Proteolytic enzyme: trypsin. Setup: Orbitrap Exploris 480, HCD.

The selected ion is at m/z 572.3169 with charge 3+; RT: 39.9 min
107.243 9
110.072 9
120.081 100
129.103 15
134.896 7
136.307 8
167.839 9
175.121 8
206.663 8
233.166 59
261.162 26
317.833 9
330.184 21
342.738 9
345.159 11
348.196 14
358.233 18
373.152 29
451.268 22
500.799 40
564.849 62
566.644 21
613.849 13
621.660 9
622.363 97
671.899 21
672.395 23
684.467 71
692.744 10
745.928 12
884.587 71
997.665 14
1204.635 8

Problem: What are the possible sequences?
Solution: [Gln->pyro-Glu]-QNFVDKVGELLTGRR [secure, 99%]

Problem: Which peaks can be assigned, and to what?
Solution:
175.121 → y1
358.233 → y6++
451.268 → y8++
500.799 → y9++
564.849 → y10++
622.363 → y11++
671.899 → y12++
373.152 → b3
613.849 → y11-NH3++
345.159 → a3
566.644 → p-NH3+++
120.081 → imm(F)
672.395 → y12++ isotope
Another precursor seems to contribute: FLSLPIITLK [z=2] - b2 261.162, b3 348.196, y6 684.467, y8 884.587, y9 997.665